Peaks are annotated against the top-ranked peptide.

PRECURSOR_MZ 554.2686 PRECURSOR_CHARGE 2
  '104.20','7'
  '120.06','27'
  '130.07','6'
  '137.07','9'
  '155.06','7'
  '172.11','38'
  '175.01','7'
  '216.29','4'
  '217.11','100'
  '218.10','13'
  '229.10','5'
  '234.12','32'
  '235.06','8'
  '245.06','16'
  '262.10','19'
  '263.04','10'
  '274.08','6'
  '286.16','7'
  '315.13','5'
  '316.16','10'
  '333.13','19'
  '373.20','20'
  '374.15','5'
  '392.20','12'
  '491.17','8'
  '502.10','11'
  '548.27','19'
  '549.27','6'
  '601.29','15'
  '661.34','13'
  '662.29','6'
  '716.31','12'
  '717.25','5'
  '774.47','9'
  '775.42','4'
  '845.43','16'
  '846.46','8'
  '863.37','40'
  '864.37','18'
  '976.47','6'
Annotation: 217.11 -> a2+, 863.37 -> y7+, 120.06 -> immonium F, 373.20 -> y3+, 864.37 -> y7+ isotope, 845.43 -> y7-H2O+, 245.06 -> b2+, 601.29 -> y5+, 392.20 -> b3+, 716.31 -> y6+, 502.10 -> y4+, 137.07 -> y1-H2O+, 846.46 -> y7-H2O+ isotope, 155.06 -> y1+, 286.16 -> y2+, 976.47 -> y8+
Assignment: MIFDVESMK[+8.0142]
ID confidence: firm, 99%
Competing matches: none found
Molecular formula: C42[13C]6H78N8[15N]2O15S2 | Monoisotopic mass: 1106.5232 Da | Bond coverage: 8 of 8 | Species: Homo sapiens | Measured neutral mass: 1106.523 Da | Order not fixed by the main ion series: none

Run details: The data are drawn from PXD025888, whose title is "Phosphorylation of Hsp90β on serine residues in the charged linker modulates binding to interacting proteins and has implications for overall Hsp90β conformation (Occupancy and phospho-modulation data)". The biological source of the sample is Homo sapiens. Acquisition instrument: Orbitrap Fusion. MS2 resolution: low (0.5 m/z tolerance).